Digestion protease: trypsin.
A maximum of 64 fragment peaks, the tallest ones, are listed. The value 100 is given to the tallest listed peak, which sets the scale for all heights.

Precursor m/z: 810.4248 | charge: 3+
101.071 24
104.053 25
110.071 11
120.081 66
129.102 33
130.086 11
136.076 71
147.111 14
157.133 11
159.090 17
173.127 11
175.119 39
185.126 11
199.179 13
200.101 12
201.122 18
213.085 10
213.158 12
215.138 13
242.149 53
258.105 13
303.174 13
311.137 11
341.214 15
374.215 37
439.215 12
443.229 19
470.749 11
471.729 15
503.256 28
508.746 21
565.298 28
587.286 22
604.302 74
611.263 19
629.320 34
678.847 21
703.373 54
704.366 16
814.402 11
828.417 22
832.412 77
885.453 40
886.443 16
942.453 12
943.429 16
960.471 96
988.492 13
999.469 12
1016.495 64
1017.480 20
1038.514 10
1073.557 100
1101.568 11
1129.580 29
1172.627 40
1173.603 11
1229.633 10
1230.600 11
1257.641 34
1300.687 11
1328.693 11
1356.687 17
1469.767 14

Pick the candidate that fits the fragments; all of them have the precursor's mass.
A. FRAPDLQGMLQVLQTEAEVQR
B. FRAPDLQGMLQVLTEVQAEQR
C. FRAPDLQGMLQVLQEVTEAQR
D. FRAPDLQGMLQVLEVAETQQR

Final answer: C, FRAPDLQGMLQVLQEVTEAQR. The matched b and y ions number 19 for A, 19 for B, 23 for C and 18 for D.

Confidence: 0.99
Identified fragments:
101.071: imm Q
104.053: imm M
120.081: imm F
173.127: int(VT-CO)
175.119: y_1
200.101: int(AQ)
201.122: int(VT)
213.085: int(PD)
213.158: int(VL)
242.149: int(LQ)
303.174: y_2
341.214: int(LQV)
374.215: y_3
443.229: b_8^2+
471.729: y_8-H2O^2+
503.256: y_4
508.746: b_9^2+
565.298: b_10^2+
587.286: b_5
604.302: y_5
629.320: b_11^2+
678.847: b_12^2+
703.373: y_6
814.402: y_7-H2O
832.412: y_7
885.453: b_8
942.453: y_8-H2O
960.471: y_8
999.469: b_9-NH3
1016.495: b_9
1073.557: y_9
1129.580: b_10
1172.627: y_10
1229.633: a_11
1257.641: b_11
1300.687: y_11
1356.687: b_12
1469.767: b_13